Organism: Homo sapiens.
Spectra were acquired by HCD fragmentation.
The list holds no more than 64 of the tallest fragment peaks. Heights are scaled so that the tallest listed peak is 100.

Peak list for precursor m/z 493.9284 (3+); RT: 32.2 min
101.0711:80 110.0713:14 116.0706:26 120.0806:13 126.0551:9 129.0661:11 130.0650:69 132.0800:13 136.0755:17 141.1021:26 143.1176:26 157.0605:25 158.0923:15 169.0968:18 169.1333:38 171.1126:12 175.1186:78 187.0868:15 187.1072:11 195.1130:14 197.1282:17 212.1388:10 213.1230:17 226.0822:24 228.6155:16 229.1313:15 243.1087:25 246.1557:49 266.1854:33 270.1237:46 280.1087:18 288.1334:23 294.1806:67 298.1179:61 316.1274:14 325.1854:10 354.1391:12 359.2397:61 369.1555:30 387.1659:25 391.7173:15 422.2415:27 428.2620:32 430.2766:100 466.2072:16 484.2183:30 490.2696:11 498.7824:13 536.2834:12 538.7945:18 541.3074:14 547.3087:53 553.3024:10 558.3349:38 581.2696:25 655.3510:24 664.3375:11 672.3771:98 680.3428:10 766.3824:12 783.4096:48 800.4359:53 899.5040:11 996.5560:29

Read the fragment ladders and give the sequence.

The uncharged mass of the precursor at m/z 493.9284 (3+) is 1478.763 Da.

Starting from water plus a proton (19.018), the y series reads from the C-terminus:
y1 175.1186: +156.1008 = R
y2 246.1557: +71.0371 = A
y3 359.2397: +113.0840 = L/I
y4 430.2766: +71.0369 = A
y5 558.3349: +128.0583 = Q
y6 672.3771: +114.0422 = N
y7 800.4359: +128.0588 = Q
y8 899.5040: +99.0681 = V
y9 996.5560: +97.0520 = P
Last y ion to whole peptide (MH+): 483.21 = a gap (residues unknown)

b fragments, read from the N-terminus, starting with one proton (1.007):
b2 316.1274: +315.1201 = a gap, perhaps E + W
b3 387.1659: +71.0385 = A
b4 484.2183: +97.0524 = P
b5 581.2696: +97.0513 = P
b6 680.3428: +99.0732 = V

Sequence with mass gaps: {315.1201}APPVQNQALAR. L = Leu or Ile.

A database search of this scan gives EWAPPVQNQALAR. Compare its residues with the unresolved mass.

EW weighs 315.122, for the gap of 315.1201.
The whole peptide comes to 1478.763 Da, against 1478.763 measured.

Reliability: confident, 99%
What each peak is:
| m/z | ion |
|---|---|
| 175.1186 | y1 |
| 246.1557 | y2 |
| 359.2397 | y3 |
| 430.2766 | y4 |
| 558.3349 | y5 |
| 672.3771 | y6 |
| 800.4359 | y7 |
| 899.5040 | y8 |
| 996.5560 | y9 |
| 498.7824 | y9(2+) |
| 547.3087 | y10(2+) |
| 316.1274 | b2 |
| 387.1659 | b3 |
| 484.2183 | b4 |
| 581.2696 | b5 |
| 680.3428 | b6 |
| 158.0923 | y1-17 |
| 229.1313 | y2-17 |
| 541.3074 | y5-17 |
| 655.3510 | y6-17 |
| 783.4096 | y7-17 |
| 490.2696 | y9-17(2+) |
| 538.7945 | y10-17(2+) |
| 298.1179 | b2-18 |
| 369.1555 | b3-18 |
| 466.2072 | b4-18 |
| 288.1334 | a2 |
| 141.1021 | internal-AP-28 |
| 169.0968 | internal-AP |
| 169.1333 | internal-PV-28 |
| 195.1130 | internal-PP |
| 197.1282 | internal-PV |
| 243.1087 | internal-QN |
| 294.1806 | internal-PPV |
| 325.1854 | internal-PVQ |
| 422.2415 | internal-PPVQ |
| 536.2834 | internal-PPVQN |
| 664.3375 | internal-PPVQNQ |
| 101.0711 | immonium Q |